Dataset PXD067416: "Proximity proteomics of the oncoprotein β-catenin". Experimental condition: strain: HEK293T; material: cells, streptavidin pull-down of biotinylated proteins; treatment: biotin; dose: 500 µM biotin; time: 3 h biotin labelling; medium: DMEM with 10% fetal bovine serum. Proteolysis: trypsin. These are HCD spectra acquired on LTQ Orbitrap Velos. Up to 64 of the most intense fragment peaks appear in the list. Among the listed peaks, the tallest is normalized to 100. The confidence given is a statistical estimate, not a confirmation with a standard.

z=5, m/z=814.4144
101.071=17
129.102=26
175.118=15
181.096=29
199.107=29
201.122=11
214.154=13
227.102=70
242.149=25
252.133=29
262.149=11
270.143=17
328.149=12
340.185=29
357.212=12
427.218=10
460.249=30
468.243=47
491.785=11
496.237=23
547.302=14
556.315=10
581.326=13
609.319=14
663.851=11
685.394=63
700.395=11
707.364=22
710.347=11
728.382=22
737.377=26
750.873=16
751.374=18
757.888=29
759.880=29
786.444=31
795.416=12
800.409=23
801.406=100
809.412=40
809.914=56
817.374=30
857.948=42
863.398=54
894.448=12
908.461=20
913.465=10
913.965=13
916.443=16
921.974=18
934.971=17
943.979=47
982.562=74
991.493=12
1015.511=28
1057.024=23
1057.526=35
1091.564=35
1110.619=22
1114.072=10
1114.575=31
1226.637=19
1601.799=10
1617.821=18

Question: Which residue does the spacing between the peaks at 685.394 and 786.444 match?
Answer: The residue matching the gap of 101.050 is threonine (T), residue mass 101.048.

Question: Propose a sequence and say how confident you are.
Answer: SRTNMSSVKTPETVVPTAPELQISTSTDQPVTPKPTSR [90%]

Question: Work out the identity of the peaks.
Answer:
y1	175.118
y2	262.149
y4	460.249
y6	685.394
y7	786.444
y9	982.562
y9++	491.785
y10	1110.619
y12++	663.851
y13++	707.364
y14++	757.888
y15	1601.799
y15++	801.406
y17++	921.974
y20++	1091.564
b8	863.398
b9	991.493
b13++	710.347
b14++	759.880
b15	1617.821
b15++	809.412
b17++	908.461
b18++	943.979
b20++	1057.024
y10-NH3++	547.302
y17-NH3++	913.465
b14-H2O++	750.873
b15-H2O++	800.409
b18-H2O++	934.971
int. TP-H2O	181.096
int. TP	199.107
int. TV	201.122
int. LQ-CO	214.154
int. PE	227.102
int. LQ	242.149
int. PTA-H2O	252.133
int. PTA	270.143
int. TPE	328.149
int. PEL	340.185
int. PETV	427.218
int. PELQ	468.243
int. PTAPE	496.237
int. PELQI	581.326
int. PTAPEL	609.319
Imm-Q	101.071
b14-H2O++ isotope	751.374
b15++ isotope	809.914
y17-NH3++ isotope	913.965
b20++ isotope	1057.526

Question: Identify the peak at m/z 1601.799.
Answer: What appears at m/z 1601.799 is y15, namely the last 15 residues (STSTDQPVTPKPTSR), charge 1+.